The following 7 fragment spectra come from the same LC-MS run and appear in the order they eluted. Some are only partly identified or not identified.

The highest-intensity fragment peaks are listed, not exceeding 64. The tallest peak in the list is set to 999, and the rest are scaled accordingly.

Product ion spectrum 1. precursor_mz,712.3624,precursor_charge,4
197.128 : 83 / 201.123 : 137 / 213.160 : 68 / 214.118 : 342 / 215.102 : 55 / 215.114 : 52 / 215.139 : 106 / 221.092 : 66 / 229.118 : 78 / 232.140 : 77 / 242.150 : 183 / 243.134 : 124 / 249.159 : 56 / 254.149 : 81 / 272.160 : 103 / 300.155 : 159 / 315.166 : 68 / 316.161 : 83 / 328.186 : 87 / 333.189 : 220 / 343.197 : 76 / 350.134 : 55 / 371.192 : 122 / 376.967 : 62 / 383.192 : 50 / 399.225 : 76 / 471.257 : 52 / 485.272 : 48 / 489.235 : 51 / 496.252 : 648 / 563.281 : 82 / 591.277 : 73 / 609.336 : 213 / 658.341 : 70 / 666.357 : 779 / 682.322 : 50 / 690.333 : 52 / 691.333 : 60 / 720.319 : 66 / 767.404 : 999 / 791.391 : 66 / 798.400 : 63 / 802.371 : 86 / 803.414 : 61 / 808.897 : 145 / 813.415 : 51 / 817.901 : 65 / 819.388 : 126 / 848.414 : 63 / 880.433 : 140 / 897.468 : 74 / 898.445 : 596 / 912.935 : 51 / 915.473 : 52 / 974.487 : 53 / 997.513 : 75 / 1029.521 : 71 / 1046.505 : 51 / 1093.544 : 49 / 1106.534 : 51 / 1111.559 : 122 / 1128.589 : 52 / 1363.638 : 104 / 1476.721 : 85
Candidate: AGLEGYEVGKETELGTVNVMTGIYTGR selected as M+2 (high)
Ion assignments: y7 at 767.404 | y6 at 666.357 | y4 at 496.252 | y8 at 898.445 | int(VN) at 214.118 | y3 at 333.189 | y5 at 609.336 | b3 at 242.150 | int(GLE) at 300.155 | b16-H2O(2+) at 808.897 | y8-H2O at 880.433 | int(TV) at 201.123 | b8 at 819.388 | int(LE) at 243.134 | b4 at 371.192 | y10 at 1111.559 | int(LE-CO) at 215.139 | b13 at 1363.638 | int(LGT) at 272.160 | b14 at 1476.721 | y3-NH3 at 316.161 | a6 at 563.281 | int(LGT-H2O) at 254.149 | int(EV) at 229.118 | y2 at 232.140 | a4 at 343.197 | y9 at 997.513 | b6 at 591.277 | int(GKE) at 315.166 | a8 at 791.391 | int(GY) at 221.092 | b7 at 720.319 | b16(2+) at 817.901 | int(EGY) at 350.134 | y2-NH3 at 215.114 | b13(2+) at 682.322 | y10-H2O at 1093.544

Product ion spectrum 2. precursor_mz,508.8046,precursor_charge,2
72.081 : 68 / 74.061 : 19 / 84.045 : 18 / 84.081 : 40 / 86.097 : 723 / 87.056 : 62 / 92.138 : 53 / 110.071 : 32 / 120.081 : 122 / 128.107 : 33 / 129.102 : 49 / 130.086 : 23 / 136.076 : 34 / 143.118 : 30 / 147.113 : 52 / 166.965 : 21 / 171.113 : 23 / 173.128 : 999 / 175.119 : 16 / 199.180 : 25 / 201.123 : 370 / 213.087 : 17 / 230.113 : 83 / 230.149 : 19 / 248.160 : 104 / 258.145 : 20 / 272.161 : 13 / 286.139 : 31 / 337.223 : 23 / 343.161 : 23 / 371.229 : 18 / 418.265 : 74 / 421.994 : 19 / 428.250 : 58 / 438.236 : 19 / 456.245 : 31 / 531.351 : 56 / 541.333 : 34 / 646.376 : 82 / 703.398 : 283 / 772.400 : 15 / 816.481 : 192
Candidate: TVIGLSE[Carbamidomethyl]LK (medium)
Ion assignments: a2 at 173.128 | imm. L/I at 86.097 | b2 at 201.123 | y6 at 703.398 | y7 at 816.481 | y5 at 646.376 | imm. V at 72.081 | y3-H2O at 428.250 | y1 at 147.113 | y1-H2O at 129.102 | imm. K-NH3 at 84.081 | int(IG-CO) at 143.118 | int(IG) at 171.113 | y1-NH3 at 130.086 | y4-H2O(2+) at 258.145 | a1 at 74.061 | b4 at 371.229

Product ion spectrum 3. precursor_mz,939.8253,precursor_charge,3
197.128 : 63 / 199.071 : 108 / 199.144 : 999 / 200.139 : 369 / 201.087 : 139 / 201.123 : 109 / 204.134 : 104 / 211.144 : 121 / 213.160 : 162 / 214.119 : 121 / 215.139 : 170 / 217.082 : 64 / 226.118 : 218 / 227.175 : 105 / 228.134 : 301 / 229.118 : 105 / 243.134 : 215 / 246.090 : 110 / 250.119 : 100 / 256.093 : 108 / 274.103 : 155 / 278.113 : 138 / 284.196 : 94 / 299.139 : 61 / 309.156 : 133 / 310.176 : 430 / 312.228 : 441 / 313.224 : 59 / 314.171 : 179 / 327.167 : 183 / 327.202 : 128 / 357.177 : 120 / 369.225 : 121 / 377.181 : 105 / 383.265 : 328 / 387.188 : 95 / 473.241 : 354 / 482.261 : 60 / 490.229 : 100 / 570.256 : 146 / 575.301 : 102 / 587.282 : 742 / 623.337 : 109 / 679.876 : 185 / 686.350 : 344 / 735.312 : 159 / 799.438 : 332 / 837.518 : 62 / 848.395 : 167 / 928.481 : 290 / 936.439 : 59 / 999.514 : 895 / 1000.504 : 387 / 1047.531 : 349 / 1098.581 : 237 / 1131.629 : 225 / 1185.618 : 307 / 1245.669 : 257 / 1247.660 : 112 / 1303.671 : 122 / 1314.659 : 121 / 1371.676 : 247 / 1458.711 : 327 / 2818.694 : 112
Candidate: VVLAKPQTYMNLSGESVAELVNYYK selected as M+1 (high)
Ion assignments: b2 at 199.144 | y8 at 999.514 | y4 at 587.282 | b3 at 312.228 | y2 at 310.176 | b19-H2O(2+) at 1000.504 | int(AK) at 200.139 | y3 at 473.241 | y5 at 686.350 | y6 at 799.438 | b4 at 383.265 | y13 at 1458.711 | y10 at 1185.618 | int(NL) at 228.134 | y7 at 928.481 | b11 at 1245.669 | y12 at 1371.676 | y9 at 1098.581 | b10 at 1131.629 | int(PQ) at 226.118 | int(EL) at 243.134 | b12(2+) at 679.876 | int(PQT) at 327.167 | int(AEL) at 314.171 | int(EL-CO) at 215.139 | int(VL) at 213.160 | int(PQTYMN) at 735.312 | int(SGE) at 274.103 | y4-NH3 at 570.256 | int(AE) at 201.087 | int(NY) at 278.113 | int(PQT-H2O) at 309.156 | int(LVN) at 327.202 | int(VN) at 214.119 | y11 at 1314.659 | int(MN) at 246.090 | b11(2+) at 623.337 | int(LS) at 201.123 | int(SGE-H2O) at 256.093 | int(ES-H2O) at 199.071 | int(VNY) at 377.181 | int(PQTY) at 490.229 | int(NY-CO) at 250.119 | int(LSGE) at 387.188 | int(VLA) at 284.196 | int(ES) at 217.082 | b8 at 837.518 | int(LAK) at 313.224

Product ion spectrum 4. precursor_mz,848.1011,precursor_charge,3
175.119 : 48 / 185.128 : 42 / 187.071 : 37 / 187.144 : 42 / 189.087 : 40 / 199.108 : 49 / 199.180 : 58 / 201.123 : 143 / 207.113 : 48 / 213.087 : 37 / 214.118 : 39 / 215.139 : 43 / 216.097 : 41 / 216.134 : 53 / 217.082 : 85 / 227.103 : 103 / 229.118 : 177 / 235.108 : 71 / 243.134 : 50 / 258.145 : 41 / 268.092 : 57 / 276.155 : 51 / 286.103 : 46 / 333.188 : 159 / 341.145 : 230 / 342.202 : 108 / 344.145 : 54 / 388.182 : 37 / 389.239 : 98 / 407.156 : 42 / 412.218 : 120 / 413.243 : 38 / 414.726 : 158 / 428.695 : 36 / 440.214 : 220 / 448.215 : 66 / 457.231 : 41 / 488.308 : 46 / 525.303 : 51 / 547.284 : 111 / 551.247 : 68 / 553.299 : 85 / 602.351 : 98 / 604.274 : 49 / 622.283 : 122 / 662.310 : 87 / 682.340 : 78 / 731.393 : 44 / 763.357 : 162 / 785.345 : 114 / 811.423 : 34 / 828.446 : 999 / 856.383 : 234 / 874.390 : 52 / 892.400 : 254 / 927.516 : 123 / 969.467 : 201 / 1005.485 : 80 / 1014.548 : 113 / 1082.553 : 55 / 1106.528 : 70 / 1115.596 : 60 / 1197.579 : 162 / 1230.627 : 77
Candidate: SKGDYAYALLDLDTSVPENVLEK selected as M+2 (high)
Ion assignments: y7 at 828.446 | b8 at 856.383 | int(PEN) at 341.145 | int(VPEN) at 440.214 | b9 at 969.467 | int(LD) at 229.118 | b11 at 1197.579 | y7(2+) at 414.726 | int(LD-CO) at 201.123 | y8 at 927.516 | b6 at 622.283 | b7 at 785.345 | y9 at 1014.548 | int(LLD) at 342.202 | int(PE) at 227.103 | y3 at 389.239 | y5 at 602.351 | int(PENVL) at 553.299 | int(DT) at 217.082 | int(PENVLE) at 682.340 | y11 at 1230.627 | int(YA) at 235.108 | b5 at 551.247 | y10 at 1115.596 | b10 at 1082.553 | int(DLD) at 344.145 | b2 at 216.134 | y2 at 276.155 | int(LE) at 243.134 | b2-NH3 at 199.108 | b6-H2O at 604.274 | int(YA-CO) at 207.113 | y4 at 488.308 | y6 at 731.393 | int(LE-CO) at 215.139 | int(AL) at 185.128 | int(GDYA) at 407.156 | y2-H2O at 258.145 | int(LDLD) at 457.231 | int(TS) at 189.087 | int(NV) at 214.118 | int(ALLD) at 413.243 | b4 at 388.182 | b8(2+) at 428.695 | y7-NH3 at 811.423

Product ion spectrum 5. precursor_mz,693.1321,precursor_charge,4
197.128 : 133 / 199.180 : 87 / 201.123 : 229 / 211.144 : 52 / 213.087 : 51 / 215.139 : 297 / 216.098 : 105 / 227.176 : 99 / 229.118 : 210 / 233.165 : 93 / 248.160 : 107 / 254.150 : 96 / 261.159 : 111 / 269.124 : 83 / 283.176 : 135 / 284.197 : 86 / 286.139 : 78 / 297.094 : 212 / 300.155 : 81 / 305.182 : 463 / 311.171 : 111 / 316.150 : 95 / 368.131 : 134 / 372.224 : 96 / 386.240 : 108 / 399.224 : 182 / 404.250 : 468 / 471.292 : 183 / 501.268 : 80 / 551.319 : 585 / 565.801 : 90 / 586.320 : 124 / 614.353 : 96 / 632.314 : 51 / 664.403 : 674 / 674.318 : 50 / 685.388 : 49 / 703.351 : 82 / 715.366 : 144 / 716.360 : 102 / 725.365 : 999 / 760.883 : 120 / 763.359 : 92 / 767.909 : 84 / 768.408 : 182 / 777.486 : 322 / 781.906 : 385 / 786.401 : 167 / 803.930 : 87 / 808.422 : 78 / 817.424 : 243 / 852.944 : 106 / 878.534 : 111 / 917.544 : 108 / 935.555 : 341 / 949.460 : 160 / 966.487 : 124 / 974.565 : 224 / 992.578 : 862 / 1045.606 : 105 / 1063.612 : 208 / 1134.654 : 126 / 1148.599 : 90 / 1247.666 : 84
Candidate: SVGKVDEAYKAVSDIAAAGGTILFVGTK selected as M+2 (high)
Ion assignments: b14(2+) at 725.365 | y10 at 992.578 | y6 at 664.403 | y5 at 551.319 | y4 at 404.250 | y3 at 305.182 | b15(2+) at 781.906 | y9 at 935.555 | y7 at 777.486 | int(TI) at 215.139 | b16(2+) at 817.424 | int(DI-CO) at 201.123 | y10-H2O at 974.565 | int(DI) at 229.118 | y11 at 1063.612 | b5 at 471.292 | b8 at 786.401 | b9 at 949.460 | b7 at 715.366 | int(TI-H2O) at 197.128 | y12 at 1134.654 | b6 at 586.320 | int(LF) at 261.159 | y8 at 878.534 | y4-H2O at 386.240 | y9-H2O at 917.544 | y2 at 248.160 | b17(2+) at 852.944 | y11-H2O at 1045.606 | int(GGT) at 216.098 | b14-H2O(2+) at 716.360 | int(IL) at 227.176 | b4 at 372.224 | int(SDI) at 316.150 | int(LF-CO) at 233.165 | b11-H2O(2+) at 565.801 | b11 at 1148.599 | int(IL-CO) at 199.180 | b12 at 1247.666 | int(DIA) at 300.155 | b16-H2O(2+) at 808.422

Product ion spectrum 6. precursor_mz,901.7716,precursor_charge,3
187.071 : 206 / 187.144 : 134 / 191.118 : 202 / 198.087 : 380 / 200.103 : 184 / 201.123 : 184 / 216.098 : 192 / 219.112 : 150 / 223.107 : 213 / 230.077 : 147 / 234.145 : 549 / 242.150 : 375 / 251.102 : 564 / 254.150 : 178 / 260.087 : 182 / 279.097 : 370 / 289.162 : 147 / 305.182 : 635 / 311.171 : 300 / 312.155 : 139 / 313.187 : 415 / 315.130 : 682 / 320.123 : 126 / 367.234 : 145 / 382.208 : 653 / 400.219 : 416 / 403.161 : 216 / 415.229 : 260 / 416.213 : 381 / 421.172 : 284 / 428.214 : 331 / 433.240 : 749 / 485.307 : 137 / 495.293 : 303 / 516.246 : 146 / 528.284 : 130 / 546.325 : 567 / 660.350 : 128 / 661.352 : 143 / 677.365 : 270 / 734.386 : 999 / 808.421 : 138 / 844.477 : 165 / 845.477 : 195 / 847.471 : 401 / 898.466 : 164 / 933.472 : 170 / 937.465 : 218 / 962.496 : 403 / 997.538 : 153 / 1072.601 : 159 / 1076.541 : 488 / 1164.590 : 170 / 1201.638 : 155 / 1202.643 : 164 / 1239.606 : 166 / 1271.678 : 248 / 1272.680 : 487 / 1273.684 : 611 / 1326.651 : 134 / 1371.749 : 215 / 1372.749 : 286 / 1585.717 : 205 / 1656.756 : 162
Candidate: ALQSIGFDTIASGDSYNDLGMIQASK selected as M+1 (high)
Ion assignments: y7 at 734.386 | y4 at 433.240 | b4-H2O at 382.208 | y3 at 305.182 | y5 at 546.325 | int(SY) at 251.102 | y2 at 234.145 | y10 at 1076.541 | b4 at 400.219 | b3 at 313.187 | y9 at 962.496 | y8 at 847.471 | y4-NH3 at 416.213 | int(QS-H2O) at 198.087 | int(LQ) at 242.150 | b5-H2O at 495.293 | int(GFDT) at 421.172 | y6 at 677.365 | y4-H2O at 415.229 | int(SY-CO) at 223.107 | y15 at 1585.717 | int(QS) at 216.098 | int(SI) at 201.123 | int(QA) at 200.103 | int(SGD) at 260.087 | b9 at 933.472 | y11 at 1239.606 | y16 at 1656.756 | int(ND) at 230.077 | int(GFD) at 320.123

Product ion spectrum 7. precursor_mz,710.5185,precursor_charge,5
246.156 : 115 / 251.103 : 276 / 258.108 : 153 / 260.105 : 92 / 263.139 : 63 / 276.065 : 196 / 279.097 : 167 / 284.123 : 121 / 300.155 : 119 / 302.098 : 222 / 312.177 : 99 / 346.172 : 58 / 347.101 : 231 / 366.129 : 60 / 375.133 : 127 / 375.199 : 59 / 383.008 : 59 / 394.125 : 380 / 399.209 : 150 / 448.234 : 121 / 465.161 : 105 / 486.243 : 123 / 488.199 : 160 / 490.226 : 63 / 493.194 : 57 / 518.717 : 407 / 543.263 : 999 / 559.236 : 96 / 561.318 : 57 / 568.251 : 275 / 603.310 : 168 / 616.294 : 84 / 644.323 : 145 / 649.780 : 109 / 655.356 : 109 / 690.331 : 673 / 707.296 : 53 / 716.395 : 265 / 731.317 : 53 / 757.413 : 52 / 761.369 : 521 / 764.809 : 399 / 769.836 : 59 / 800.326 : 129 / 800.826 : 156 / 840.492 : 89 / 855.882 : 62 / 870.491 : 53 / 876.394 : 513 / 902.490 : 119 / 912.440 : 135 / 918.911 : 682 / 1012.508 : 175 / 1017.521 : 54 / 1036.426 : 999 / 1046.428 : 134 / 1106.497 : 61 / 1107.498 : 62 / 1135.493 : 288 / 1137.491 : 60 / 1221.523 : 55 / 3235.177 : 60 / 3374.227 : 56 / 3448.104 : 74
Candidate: GAEETKN[Deamidated]GEEFSKELADLADDYVC[Carbamidomethyl]DAFGSSHR (fairly high)
Ion assignments: y5 at 543.263 | y9 at 1036.426 | b17(2+) at 918.911 | y6 at 690.331 | y7 at 761.369 | y8 at 876.394 | y9(2+) at 518.717 | y13(2+) at 764.809 | int(DDY) at 394.125 | y10 at 1135.493 | int(DY-CO) at 251.103 | y10(2+) at 568.251 | int(C[Carbamidomethyl]DA) at 347.101 | int(N[Deamidated]GE) at 302.098 | int(C[Carbamidomethyl]D) at 276.065 | int(DY) at 279.097 | b5 at 488.199 | y14(2+) 13C at 800.826 | b3 at 258.108 | y3 at 399.209 | b10 at 1046.428 | y14(2+) at 800.326 | int(VC[Carbamidomethyl]D) at 375.133 | y4 at 486.243 | int(LAD) at 300.155 | y11(2+) at 649.780 | int(ADDY) at 465.161 | y2 at 312.177 | int(VC[Carbamidomethyl]) at 260.105 | b6 at 616.294 | int(YV) at 263.139 | int(EEFS) at 493.194 | b7 at 731.317 | y12(2+) at 707.296

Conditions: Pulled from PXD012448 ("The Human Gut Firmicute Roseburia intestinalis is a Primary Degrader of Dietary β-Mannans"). Species sampled: Roseburia intestinalis L1-82. Cleavage enzyme: trypsin. Peptides were fragmented with HCD and the spectra were recorded on Q Exactive.